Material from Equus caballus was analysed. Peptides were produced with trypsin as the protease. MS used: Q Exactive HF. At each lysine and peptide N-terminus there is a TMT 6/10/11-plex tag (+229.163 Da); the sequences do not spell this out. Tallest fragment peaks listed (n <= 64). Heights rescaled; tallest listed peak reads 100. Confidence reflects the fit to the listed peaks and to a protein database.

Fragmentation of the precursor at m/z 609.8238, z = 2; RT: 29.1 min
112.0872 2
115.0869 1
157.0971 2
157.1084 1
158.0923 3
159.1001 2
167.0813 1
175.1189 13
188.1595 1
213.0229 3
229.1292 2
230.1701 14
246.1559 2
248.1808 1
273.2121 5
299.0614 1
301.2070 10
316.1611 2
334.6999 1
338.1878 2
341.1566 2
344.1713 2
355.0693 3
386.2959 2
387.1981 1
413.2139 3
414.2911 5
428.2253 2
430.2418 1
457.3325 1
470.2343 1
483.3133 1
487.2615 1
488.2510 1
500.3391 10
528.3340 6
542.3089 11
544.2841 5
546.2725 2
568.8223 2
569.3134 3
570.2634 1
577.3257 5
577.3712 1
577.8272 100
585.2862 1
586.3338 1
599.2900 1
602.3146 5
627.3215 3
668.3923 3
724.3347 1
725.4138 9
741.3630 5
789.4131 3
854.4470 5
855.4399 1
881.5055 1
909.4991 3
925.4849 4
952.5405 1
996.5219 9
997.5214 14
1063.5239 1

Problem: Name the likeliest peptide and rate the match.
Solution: ALNM(+15.99)GGPSAR (0.99)

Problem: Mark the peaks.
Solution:
112.0872: immonium R-NH3
157.1084: y1-H2O
158.0923: y1-NH3
175.1189: y1
229.1292: y2-NH3
230.1701: intact tag
246.1559: y2
273.2121: a1
301.2070: b1
316.1611: y3-NH3
386.2959: a2
413.2139: y4-NH3
414.2911: b2
430.2418: y4
470.2343: y5-NH3
487.2615: y5
500.3391: a3
528.3340: b3
544.2841: y6
577.8272: parent-CH4SO++
627.3215: y7-CH4SO
668.3923: b5-CH4SO
725.4138: b6-CH4SO
741.3630: y8-CH4SO
789.4131: b6
854.4470: y9-CH4SO
855.4399: y9-CH4SO 13C
909.4991: b8-CH4SO

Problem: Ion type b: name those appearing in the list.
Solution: b1, b2, b3 and b6.